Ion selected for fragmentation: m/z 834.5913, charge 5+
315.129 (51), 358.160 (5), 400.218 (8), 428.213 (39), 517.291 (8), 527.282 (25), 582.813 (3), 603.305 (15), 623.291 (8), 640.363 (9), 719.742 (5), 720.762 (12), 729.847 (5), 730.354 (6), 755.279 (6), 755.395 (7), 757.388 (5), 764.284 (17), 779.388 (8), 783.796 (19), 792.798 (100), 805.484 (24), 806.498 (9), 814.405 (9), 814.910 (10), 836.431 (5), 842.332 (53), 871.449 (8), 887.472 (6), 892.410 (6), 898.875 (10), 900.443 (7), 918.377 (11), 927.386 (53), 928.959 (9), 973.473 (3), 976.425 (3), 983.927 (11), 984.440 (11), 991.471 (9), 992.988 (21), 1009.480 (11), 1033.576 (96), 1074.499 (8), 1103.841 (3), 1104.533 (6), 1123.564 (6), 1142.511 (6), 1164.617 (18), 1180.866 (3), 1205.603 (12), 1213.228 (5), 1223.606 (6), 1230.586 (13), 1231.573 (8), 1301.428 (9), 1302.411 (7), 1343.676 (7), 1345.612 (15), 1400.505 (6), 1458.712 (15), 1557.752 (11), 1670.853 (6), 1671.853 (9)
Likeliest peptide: [Carbamidomethyl]-GAEIVLDGVEYMVLELEDILGIVSSGSC[Carbamidomethyl]C[Carbamidomethyl]HTDNHDHK [0.40] / something else [0.60]
Peak labels:
* 315.129 = b3+
* 358.160 = LED internal
* 400.218 = a4+
* 428.213 = b4+
* 527.282 = b5+
* 640.363 = b6+
* 755.395 = b7+
* 918.377 = y16-H2O++
* 927.386 = y16++

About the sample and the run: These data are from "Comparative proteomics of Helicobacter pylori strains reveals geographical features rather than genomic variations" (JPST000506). enzyme=trypsin.